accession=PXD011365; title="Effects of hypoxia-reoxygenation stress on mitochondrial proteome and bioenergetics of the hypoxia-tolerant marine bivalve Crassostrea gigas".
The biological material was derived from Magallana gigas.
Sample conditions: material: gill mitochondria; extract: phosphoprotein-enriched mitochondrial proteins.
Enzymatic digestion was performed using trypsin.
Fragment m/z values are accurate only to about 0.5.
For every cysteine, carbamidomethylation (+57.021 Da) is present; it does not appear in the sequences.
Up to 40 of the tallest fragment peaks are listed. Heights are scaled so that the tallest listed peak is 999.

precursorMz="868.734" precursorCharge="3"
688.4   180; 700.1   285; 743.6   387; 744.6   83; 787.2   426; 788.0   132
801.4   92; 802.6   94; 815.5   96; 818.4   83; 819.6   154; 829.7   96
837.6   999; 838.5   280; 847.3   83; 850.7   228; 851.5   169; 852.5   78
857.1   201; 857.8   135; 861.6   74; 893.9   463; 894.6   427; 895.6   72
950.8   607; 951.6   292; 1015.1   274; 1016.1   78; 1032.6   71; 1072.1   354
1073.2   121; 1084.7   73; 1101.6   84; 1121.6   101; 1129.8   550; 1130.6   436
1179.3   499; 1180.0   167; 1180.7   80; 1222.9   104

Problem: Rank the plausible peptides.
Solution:
#1 CSVDNELLTSSPDQDKPNQETAR - confident

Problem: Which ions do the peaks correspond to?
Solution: 700.1: y12++ | 743.6: y13++ | 787.2: y14++ | 837.6: y15++ | 893.9: y16++ | 950.8: y17++ | 1015.1: y18++ | 1072.1: y19++ | 1179.3: y21++ | 1222.9: y22++ | 818.4: b7 | 1032.6: b9 | 1101.6: b10-H2O | 815.5: y7 or y22+++ | 1129.8: y20++ or b20++

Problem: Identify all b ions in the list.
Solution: b7 and b9.

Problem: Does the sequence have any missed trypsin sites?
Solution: Count: 0.

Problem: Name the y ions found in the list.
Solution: y12, y13, y14, y15, y16, y17, y18, y19, y21 and y22.

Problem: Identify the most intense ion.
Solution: The signal at m/z 837.6 corresponds to y15++, namely the last 15 residues (TSSPDQDKPNQETAR), charge 2+.